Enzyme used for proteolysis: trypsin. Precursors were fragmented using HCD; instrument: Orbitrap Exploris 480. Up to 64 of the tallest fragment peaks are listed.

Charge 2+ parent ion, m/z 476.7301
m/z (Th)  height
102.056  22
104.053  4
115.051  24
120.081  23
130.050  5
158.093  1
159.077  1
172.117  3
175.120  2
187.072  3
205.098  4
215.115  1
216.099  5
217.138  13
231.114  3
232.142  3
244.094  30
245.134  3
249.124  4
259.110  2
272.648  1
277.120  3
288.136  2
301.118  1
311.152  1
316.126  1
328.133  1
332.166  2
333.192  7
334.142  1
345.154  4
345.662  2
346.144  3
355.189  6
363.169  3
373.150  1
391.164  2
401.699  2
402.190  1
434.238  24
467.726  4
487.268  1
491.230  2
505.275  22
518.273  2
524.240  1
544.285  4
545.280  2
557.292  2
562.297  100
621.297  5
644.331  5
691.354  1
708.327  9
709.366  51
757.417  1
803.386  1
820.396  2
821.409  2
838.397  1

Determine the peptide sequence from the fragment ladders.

The 2+ precursor ion, m/z 476.7301, has neutral mass 951.446 Da.

Take water plus a proton (19.018) as the start and read the y series from the C-terminus:
y1 175.120: +156.102 = R
y2 232.142: +57.022 = G
y3 333.192: +101.050 = T
y4 434.238: +101.046 = T
y5 505.275: +71.037 = A
y6 562.297: +57.022 = G
y7 709.366: +147.069 = F
Subtracting the last y ion from MH+: 243.09 = a gap that fits D + Q, or E + N, or G + W (order open)

The b ladder begins at 1.007 (a proton) and is read from the N-terminus:
b ion 115.051: +114.044 = a mass that would fit N, or G + G
b ion 244.094: +129.043 = E
b ion 391.164: +147.070 = F

The steps fix [114.044 Da]EFGATTGR, where a mass stands for residues that they leave open.

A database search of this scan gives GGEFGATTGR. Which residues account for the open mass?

- GG: calculated 114.043, observed 114.044
Total: 951.441 Da calculated, 951.446 Da from the precursor.

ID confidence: 99%
Matched peaks: 102.06 Imm-E, 115.05 b2, 120.08 Imm-F, 158.09 y1-NH3, 159.08 internal-TG, 175.12 y1, 187.07 internal-GE, 205.10 internal-FG, 215.12 y2-NH3, 216.10 a3, 232.14 y2, 244.09 b3, 249.12 internal-EF-CO, 259.11 internal-EF-H2O, 272.65 y6-H2O(2+), 277.12 internal-EF, 333.19 y3, 334.14 internal-GEF, 355.19 y7(2+), 363.17 a4, 373.15 b4-H2O, 391.16 b4, 434.24 y4, 467.73 parent-H2O(2+), 487.27 y5-H2O, 505.28 y5, 544.29 y6-H2O, 562.30 y6, 691.35 y7-H2O, 709.37 y7, 820.40 y8-H2O